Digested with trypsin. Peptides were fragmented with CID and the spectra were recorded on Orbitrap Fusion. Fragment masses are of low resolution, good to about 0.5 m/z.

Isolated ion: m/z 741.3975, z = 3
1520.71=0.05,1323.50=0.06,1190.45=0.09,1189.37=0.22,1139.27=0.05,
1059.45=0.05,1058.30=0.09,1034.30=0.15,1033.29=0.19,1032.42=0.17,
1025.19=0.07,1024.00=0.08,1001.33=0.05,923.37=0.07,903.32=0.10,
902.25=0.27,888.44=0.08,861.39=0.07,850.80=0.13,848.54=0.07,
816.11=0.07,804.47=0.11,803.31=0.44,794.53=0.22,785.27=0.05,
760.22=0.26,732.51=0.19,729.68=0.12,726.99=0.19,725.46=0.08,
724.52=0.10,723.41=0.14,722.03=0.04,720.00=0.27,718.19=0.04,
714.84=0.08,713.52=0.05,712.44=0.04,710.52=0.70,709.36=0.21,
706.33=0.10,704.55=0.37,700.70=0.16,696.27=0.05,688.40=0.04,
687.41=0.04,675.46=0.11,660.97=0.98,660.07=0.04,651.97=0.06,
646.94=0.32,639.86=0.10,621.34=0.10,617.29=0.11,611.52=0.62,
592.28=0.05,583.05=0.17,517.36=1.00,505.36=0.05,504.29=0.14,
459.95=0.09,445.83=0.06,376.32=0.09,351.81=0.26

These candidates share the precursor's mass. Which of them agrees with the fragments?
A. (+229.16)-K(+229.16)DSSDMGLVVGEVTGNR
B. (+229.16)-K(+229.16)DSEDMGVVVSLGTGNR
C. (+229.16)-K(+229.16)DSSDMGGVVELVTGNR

Pick B, (+229.16)-K(+229.16)DSEDMGVVVSLGTGNR. Count the b and y ions that match: 7 for A, 19 for B and 4 for C.

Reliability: 0.99
Peak assignments:
351.81: b2++
459.95: b4++
504.29: y5+
505.36: y5+ isotope
517.36: b5++
583.05: b6++
611.52: b7++
617.29: y6+
660.97: b8++
704.55: y7+
710.52: b9++
760.22: b10++
785.27: y8-H2O+
794.53: b11-H2O++
803.31: y8+ or b11++
850.80: b12-H2O++
888.44: b13++
902.25: y9+
903.32: y9+ isotope
1001.33: y10+
1033.29: b5+
1034.30: b5+ isotope
1058.30: y11+
1059.45: y11+ isotope
1189.37: y12+
1190.45: y12+ isotope
1520.71: y15+